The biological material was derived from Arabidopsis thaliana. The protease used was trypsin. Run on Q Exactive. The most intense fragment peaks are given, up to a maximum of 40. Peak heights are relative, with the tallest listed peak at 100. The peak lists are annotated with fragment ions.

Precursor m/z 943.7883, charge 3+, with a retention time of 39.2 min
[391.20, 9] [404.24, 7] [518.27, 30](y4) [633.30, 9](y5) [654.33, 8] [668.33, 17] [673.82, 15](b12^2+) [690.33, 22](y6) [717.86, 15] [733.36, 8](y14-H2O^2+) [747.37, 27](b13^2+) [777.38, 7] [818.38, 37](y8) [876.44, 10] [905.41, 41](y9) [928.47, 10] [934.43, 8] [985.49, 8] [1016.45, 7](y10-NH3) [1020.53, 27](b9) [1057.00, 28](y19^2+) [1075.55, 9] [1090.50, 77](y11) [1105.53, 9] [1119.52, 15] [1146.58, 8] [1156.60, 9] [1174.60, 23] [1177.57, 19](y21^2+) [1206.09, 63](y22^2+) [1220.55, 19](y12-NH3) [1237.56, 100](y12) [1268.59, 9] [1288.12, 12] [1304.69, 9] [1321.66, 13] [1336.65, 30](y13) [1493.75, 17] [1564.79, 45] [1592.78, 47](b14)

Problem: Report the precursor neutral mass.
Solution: Neutral mass: 2828.343 Da; formula: (m/z − 1.00728) × 3.

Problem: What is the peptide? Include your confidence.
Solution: {"TGPYGQIFRPDNFVFGQSGAGN[Deamidated]NWAK": "90%", "TGPYGQIFRPDNFVFGQSGAGNN[Deamidated]WAK": "5%"}
Too few site-determining ions to place the modification firmly.

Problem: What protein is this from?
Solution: Tubulin beta-6 chain (TUBB6, P29514), residues 78 to 103; the same sequence is also encoded elsewhere (other genes: 1).